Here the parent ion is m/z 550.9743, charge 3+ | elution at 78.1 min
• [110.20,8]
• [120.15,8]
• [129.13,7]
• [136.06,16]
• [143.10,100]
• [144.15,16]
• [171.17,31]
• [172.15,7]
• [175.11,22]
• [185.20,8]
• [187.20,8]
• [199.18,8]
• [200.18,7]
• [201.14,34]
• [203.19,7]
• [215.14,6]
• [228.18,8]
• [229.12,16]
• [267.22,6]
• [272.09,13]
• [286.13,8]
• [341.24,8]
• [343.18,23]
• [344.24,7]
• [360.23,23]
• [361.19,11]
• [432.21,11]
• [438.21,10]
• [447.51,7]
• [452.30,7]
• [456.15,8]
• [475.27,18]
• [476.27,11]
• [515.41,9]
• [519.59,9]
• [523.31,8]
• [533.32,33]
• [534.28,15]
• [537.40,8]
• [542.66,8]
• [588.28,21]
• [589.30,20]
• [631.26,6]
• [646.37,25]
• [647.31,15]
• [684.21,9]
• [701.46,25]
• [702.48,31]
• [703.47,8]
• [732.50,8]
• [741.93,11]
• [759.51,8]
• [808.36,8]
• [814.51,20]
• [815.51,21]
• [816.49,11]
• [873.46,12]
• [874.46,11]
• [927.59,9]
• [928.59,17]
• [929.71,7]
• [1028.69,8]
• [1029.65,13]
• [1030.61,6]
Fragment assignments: 143.10 a(2) | 171.17 b(2) | 646.37 b(12)(2+) | 701.46 y(6) | 360.23 y(3) | 343.18 y(3)-NH3 | 175.11 y(1) | 588.28 y(5) | 814.51 y(7) | 475.27 y(4) | 136.06 immonium Y | 432.21 a(5) | 927.59 y(8) | 286.13 b(3) | 187.20 b(4)(2+) | 1028.69 y(9) | 523.31 b(10)-H2O(2+)
Match: GLDSSYTLILIDGKR [0.99]
Elemental formula: C73H123N19O24; Theoretical neutral mass: 1649.8988 Da; Precursor mass error: +1.4 ppm; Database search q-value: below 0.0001

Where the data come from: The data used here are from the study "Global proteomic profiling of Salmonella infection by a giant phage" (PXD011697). organism=Salmonella phage SPN3US. Experimental condition: material: cells; medium: M9CA medium with glucose. Digestion protease: trypsin. Instrument = Orbitrap Fusion Lumos. The fragment scans are low resolution (about ±0.5 m/z).